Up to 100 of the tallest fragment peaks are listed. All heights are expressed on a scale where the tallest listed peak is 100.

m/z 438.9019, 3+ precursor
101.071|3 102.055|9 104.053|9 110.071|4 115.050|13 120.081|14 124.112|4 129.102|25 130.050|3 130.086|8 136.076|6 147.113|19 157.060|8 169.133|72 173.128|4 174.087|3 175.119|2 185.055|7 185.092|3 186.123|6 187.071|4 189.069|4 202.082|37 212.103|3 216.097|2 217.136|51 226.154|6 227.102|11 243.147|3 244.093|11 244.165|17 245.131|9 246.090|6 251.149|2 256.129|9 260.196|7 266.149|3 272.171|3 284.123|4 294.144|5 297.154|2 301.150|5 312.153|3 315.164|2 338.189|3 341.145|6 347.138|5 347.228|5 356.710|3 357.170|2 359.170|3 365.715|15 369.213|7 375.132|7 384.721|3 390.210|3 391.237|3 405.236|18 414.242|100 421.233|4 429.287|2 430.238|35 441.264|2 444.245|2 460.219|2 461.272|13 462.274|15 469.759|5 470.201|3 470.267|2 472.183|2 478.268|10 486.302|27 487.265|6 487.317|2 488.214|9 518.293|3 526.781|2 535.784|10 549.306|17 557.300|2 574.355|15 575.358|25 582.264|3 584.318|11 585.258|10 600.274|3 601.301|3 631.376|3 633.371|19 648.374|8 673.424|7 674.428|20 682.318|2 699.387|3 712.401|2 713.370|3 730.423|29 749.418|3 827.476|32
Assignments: 414.24 -> y8^2; 217.14 -> a2; 827.48 -> y8; 730.42 -> y7; 486.30 -> y5; 129.10 -> y1-H2O; 633.37 -> y6; 147.11 -> y1; 244.17 -> y2; 365.72 -> y7^2; 120.08 -> Imm-F; 244.09 -> internal-GGE; 584.32 -> internal-PPFGGK; 535.78 -> y11^2; 102.06 -> Imm-E; 488.21 -> b5; 104.05 -> Imm-M; 245.13 -> b2; 130.09 -> y1-NH3; 375.13 -> internal-MGGE; 487.27 -> internal-PFGGK; 246.09 -> internal-MGG; 341.15 -> internal-GGEP; 226.15 -> y2-H2O; 469.76 -> y9-H2O^2; 284.12 -> internal-GEP; 601.30 -> y12^2; 470.20 -> b5-H2O; 390.21 -> internal-FGGK; 243.15 -> internal-GGK; 359.17 -> b4; 460.22 -> a5; 526.78 -> y11-H2O^2; 682.32 -> b7
Interpretation: LMGGEPPFGGKPK (0.99)
Monoisotopic mass: 1313.6802 Da
Precursor error: +2.8 ppm
Backbone bonds with an ion: 9 of 12
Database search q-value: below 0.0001
Protein: RNA-binding protein lark (NEZAVI_LOCUS15003, A0A9P0MWU7)
Residues: 222-234
Neutral mass: 1313.684 Da
Order not shown by the fragments: G9-K11
Further peaks fit a co-eluting peptide: SNVLNSLK [z=2] - 202.08 -> b2; 260.20 -> y2; 301.15 -> b3; 347.23 -> y3; 461.27 -> y4; 574.36 -> y5; 673.42 -> y6

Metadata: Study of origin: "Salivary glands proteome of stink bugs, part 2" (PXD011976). Origin (species): Nezara viridula. Salivary gland proteomes of two phytophagous stink bugs, the invasive brown marmorated stink bug and the native southern green stink bug, were characterised by LC-MS/MS to compare salivary protein functions relevant to plant-insect interactions. This part of the dataset holds the southern green stink bug sample. The sample: material: salivary glands; sex and stage: mature female; extract: soluble protein extract, trypsin digest. The protease used was trypsin. Mass spectrometer: Q Exactive Plus.